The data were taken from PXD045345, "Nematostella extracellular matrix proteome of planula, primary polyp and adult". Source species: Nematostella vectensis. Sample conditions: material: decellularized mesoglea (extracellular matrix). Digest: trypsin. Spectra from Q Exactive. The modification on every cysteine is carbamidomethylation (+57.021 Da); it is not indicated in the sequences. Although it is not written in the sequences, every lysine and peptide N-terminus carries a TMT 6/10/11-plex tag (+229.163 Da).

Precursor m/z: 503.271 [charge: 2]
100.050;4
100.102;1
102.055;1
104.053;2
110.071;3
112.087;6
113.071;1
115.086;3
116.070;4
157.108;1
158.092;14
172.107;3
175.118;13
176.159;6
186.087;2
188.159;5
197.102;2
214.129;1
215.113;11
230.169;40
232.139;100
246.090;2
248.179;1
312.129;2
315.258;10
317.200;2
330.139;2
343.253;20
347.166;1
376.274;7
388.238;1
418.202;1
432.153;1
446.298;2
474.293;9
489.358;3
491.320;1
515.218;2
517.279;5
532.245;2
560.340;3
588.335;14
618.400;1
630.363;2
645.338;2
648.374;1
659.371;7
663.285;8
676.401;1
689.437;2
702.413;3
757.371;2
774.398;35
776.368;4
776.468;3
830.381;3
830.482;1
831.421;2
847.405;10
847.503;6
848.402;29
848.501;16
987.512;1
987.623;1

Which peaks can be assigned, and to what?
175.118 y1+; 232.139 y2+; 347.166 y3+; 418.202 y4+; 532.245 y5+; 663.285 y6+; 343.253 b1+; 474.293 b2+; 588.335 b3+; 659.371 b4+; 774.398 b5+; 831.421 b6+; 157.108 y1-H2O+; 158.092 y1-NH3+; 214.129 y2-H2O+; 215.113 y2-NH3+; 330.139 y3-NH3+; 515.218 y5-NH3+; 757.371 b5-NH3+; 315.258 a1+; 446.298 a2+; 560.340 a3+; 186.087 internal NA; 246.090 internal MN; 432.153 internal MNAD; 104.053 imm(M); 112.087 imm(R-NH3); 230.169 cleaved tag

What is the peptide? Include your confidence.
LMNADGR (high, 99%)